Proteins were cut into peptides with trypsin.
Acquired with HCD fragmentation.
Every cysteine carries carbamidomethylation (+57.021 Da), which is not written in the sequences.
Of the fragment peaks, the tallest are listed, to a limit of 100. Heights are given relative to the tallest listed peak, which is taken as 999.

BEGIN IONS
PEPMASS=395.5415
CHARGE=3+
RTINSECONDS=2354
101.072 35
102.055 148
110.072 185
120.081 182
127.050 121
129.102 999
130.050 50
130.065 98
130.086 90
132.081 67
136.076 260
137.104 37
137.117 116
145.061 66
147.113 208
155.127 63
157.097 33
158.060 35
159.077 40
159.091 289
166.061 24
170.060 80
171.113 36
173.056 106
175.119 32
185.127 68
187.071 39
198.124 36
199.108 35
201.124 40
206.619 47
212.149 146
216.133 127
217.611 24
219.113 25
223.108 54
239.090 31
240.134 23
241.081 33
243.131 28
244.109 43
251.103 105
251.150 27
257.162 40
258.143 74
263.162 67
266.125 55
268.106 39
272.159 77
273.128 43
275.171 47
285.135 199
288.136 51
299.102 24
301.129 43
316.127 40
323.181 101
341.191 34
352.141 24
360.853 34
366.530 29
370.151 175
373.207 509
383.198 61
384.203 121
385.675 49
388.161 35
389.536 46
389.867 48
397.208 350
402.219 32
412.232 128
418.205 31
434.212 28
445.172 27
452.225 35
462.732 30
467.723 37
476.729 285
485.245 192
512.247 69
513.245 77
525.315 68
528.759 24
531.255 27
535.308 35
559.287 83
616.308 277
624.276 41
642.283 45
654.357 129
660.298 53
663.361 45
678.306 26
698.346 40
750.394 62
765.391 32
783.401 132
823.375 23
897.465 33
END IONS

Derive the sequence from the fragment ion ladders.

Precursor m/z 395.5415, charge 3+, neutral mass 1183.603 Da.

Starting from water plus a proton (19.018), the y series reads from the C-terminus:
y1 147.113: +128.095 = K
y2 275.171: +128.058 = Q
y3 412.232: +137.061 = H
y4 525.315: +113.083 = L/I
y5 654.357: +129.042 = E
y6 783.401: +129.044 = E
Taking the last y ion from MH+ leaves 401.21 = an unassigned stretch

b-ion series, N-terminus onward, starting at 1.007 (a proton):
b2 216.133: +215.126 = a gap that could be K + S
b3 402.219: +186.086 = W
b4 531.255: +129.036 = E
b5 660.298: +129.043 = E

Partial sequence: <215.126>WEELHQK. Read L as L or I.

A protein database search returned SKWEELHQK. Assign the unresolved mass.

Gap 215.126 -> SK (215.127)
Its calculated mass is 1183.599 Da, and the precursor gives 1183.603.

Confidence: high, 99%
What each peak is: 101.072 [imm Q]; 102.055 [imm E]; 110.072 [imm H]; 129.102 [y1-18]; 130.086 [y1-17]; 147.113 [y1]; 159.091 [imm W]; 198.124 [b2-18]; 199.108 [b2-17]; 206.619 [y3(2+)]; 216.133 [b2]; 257.162 [y2-18]; 258.143 [y2-17]; 263.162 [y4(2+)]; 275.171 [y2]; 366.530 [y8(3+)]; 383.198 [y6-18(2+)]; 384.203 [b3-18]; 389.536 [parent-18(3+)]; 389.867 [parent-17(3+)]; 402.219 [b3]; 412.232 [y3]; 445.172 [int(WEE)]; 476.729 [y7-17(2+)]; 485.245 [y7(2+)]; 513.245 [b4-18]; 525.315 [y4]; 531.255 [b4]; 642.283 [b5-18]; 654.357 [y5]; 660.298 [b5]; 765.391 [y6-18]; 783.401 [y6]